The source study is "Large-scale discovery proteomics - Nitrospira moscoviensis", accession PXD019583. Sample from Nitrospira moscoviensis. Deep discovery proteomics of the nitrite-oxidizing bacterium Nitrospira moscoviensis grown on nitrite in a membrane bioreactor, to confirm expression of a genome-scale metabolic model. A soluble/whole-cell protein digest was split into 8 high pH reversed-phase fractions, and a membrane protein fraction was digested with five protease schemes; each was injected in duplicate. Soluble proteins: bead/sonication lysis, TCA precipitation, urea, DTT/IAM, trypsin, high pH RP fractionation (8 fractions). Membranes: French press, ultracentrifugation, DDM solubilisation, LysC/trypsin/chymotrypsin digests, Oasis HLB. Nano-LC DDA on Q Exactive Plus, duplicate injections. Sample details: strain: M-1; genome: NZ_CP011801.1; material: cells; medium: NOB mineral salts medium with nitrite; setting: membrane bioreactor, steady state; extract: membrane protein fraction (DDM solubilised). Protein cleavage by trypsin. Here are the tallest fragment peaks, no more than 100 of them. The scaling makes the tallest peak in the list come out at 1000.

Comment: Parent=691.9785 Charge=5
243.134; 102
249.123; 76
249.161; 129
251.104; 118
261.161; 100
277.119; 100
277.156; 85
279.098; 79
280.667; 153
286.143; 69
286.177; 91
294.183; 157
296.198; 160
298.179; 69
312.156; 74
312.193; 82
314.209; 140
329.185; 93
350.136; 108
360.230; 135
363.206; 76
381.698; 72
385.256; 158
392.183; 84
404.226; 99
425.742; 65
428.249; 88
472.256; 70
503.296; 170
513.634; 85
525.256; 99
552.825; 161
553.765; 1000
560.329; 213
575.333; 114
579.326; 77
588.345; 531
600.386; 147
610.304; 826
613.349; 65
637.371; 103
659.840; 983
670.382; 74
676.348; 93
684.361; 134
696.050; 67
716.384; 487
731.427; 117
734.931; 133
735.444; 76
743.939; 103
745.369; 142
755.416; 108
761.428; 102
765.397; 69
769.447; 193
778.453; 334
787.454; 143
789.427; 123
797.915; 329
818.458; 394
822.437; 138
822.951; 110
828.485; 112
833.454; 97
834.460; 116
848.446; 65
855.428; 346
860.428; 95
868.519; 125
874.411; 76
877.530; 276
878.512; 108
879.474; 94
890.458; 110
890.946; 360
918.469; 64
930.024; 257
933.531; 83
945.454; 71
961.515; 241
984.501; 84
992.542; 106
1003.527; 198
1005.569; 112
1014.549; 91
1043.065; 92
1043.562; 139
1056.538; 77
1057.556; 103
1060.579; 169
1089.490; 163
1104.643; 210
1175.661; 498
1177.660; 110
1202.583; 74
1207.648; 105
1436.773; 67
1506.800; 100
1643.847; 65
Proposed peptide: TALLRDYQVDPVTGAVLHADLFEISMSKPIR - high
Mods: none; Calculated monoisotopic mass: 3454.8283 Da; Precursor mass error: +8.1 ppm; Cleavages seen: 15 of 30; Species: Nitrospira moscoviensis; Residues the ladder does not order: T1-L3, L4-D6, D10-V12, A15-L17, A19-L21, F22-I24, S27-K28, P29-R31
Peak assignments: 818.458 = y(7), 961.515 = b(8), 1060.579 = b(9), 385.256 = y(3), 600.386 = y(5), 1043.562 = b(9)-NH3, 822.437 = y(14)²⁺, 731.427 = y(6), 992.542 = y(18)²⁺, 1207.648 = y(10), 1057.556 = y(28)³⁺, 1506.800 = y(13), 833.454 = b(7), 1043.065 = y(19)²⁺, 286.177 = b(3), 670.382 = b(6), 472.256 = b(8)-H2O²⁺, 765.397 = b(14)²⁺, 1643.847 = y(14)